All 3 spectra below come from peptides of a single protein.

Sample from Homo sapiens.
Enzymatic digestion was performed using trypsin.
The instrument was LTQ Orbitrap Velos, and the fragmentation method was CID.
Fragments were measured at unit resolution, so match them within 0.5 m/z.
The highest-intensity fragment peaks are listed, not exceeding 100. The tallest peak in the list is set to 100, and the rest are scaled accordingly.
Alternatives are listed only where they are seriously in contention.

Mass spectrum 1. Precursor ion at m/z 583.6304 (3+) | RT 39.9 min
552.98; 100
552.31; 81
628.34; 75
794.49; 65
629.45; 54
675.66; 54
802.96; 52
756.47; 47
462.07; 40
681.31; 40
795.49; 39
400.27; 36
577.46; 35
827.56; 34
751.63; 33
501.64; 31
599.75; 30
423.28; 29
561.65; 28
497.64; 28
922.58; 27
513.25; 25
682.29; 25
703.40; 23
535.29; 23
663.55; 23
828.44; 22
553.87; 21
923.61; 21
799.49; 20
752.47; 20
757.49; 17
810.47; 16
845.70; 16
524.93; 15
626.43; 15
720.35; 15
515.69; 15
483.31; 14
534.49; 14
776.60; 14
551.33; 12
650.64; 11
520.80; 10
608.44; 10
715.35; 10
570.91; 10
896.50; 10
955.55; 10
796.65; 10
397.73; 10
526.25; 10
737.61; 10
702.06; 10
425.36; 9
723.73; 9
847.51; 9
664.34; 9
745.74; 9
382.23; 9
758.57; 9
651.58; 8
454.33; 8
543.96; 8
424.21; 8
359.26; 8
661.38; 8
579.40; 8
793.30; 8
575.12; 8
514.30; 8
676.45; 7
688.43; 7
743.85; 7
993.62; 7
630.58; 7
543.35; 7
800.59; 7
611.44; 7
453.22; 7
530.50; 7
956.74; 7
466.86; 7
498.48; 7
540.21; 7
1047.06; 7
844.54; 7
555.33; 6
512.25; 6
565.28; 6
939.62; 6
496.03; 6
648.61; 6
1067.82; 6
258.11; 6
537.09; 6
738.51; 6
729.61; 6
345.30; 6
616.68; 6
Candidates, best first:
  RQDIDQAKIEEFEK: almost certain, 99%
Peak annotations: [(552.31, "y4"), (628.34, "b5"), (794.49, "y6"), (675.66, "y11++"), (756.47, "b6"), (462.07, "y7++"), (681.31, "y5"), (795.49, "y6 isotope"), (400.27, "b3"), (827.56, "b7"), (599.75, "b10++"), (423.28, "y3"), (561.65, "y9++"), (497.64, "y8++"), (922.58, "y7"), (513.25, "b4"), (828.44, "b7 isotope"), (757.49, "b6 isotope"), (955.55, "b8"), (397.73, "y6++"), (737.61, "b12++"), (382.23, "b3-H2O"), (424.21, "y3 isotope"), (514.30, "b4 isotope"), (993.62, "y8"), (956.74, "b8 isotope")]

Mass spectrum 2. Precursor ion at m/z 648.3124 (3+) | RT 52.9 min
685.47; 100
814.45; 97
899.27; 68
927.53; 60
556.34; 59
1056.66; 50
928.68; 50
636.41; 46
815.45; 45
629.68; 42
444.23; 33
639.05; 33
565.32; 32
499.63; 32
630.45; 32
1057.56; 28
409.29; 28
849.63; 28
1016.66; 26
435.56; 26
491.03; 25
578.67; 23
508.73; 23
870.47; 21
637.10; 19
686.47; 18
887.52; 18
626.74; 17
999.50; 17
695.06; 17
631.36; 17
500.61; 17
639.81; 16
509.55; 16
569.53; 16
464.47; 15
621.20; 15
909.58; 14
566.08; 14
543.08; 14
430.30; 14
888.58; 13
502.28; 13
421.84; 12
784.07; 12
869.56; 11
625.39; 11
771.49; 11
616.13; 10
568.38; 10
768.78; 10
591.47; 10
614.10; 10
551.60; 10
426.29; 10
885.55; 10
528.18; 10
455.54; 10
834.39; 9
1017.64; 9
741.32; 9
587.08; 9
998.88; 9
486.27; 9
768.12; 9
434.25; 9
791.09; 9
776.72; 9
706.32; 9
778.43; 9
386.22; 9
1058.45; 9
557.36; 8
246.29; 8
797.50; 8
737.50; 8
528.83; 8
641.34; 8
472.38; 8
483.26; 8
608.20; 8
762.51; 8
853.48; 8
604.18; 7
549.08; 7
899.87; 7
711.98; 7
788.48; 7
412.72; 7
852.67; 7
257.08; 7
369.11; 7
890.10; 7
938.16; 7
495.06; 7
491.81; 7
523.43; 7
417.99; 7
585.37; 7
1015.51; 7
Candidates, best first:
  QKESGEEVEIEEFYVK: almost certain, 99%
Peak annotations: [(685.47, "y5"), (814.45, "y6"), (899.27, "b15++"), (927.53, "y7"), (556.34, "y4"), (1056.66, "y8"), (815.45, "y6 isotope"), (629.68, "b11++"), (444.23, "b8++"), (565.32, "b10++"), (1057.56, "y8 isotope"), (409.29, "y3"), (849.63, "b14++"), (508.73, "b9++"), (686.47, "y5 isotope"), (887.52, "b8"), (464.47, "y7++"), (888.58, "b8 isotope"), (502.28, "a5"), (768.12, "b13++"), (386.22, "b3"), (557.36, "y4 isotope"), (246.29, "y2"), (528.83, "y8++"), (641.34, "b6-H2O"), (788.48, "b7"), (890.10, "b15-H2O++")]

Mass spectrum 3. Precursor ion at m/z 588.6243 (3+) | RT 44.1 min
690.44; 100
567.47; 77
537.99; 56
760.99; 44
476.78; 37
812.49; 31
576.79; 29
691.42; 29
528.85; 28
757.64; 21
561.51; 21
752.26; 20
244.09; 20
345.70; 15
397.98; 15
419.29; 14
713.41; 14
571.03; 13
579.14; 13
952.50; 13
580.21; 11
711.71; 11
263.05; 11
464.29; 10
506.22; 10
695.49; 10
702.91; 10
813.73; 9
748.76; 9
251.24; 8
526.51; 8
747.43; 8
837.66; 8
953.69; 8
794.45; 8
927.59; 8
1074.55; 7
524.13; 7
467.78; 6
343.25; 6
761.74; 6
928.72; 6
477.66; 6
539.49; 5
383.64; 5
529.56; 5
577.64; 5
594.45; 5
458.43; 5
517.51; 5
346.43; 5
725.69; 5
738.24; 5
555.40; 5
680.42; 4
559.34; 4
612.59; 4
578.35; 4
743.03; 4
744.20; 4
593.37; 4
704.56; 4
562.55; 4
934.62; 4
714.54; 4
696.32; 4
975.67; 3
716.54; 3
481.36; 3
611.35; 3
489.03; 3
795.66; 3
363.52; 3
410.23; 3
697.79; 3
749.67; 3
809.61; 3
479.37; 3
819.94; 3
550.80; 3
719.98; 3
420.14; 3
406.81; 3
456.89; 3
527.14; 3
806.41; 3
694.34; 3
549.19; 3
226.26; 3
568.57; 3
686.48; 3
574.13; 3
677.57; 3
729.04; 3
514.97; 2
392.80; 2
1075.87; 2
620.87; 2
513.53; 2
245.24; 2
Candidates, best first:
  LHPTYTVDM[Oxidation]PSYVPK: almost certain, 99%
Peak annotations: [(690.44, "y6"), (537.99, "b9++"), (760.99, "b13++"), (476.78, "y8++"), (812.49, "b7"), (576.79, "y10++"), (691.42, "y6 isotope"), (528.85, "b9-H2O++"), (757.64, "y13++"), (244.09, "y2"), (345.70, "y6++"), (397.98, "b7-H2O++"), (419.29, "y7++"), (713.41, "b6"), (952.50, "y8"), (711.71, "b12++"), (464.29, "b8++"), (506.22, "y4"), (695.49, "b6-H2O"), (251.24, "b2"), (526.51, "y9++"), (953.69, "y8 isotope"), (927.59, "b8"), (1074.55, "b9"), (343.25, "y3"), (593.37, "y5"), (714.54, "b6 isotope"), (696.32, "b6-H2O isotope"), (406.81, "b7++")]

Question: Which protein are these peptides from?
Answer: Chromodomain-helicase-DNA-binding protein 7 (CHD7, Q9P2D1).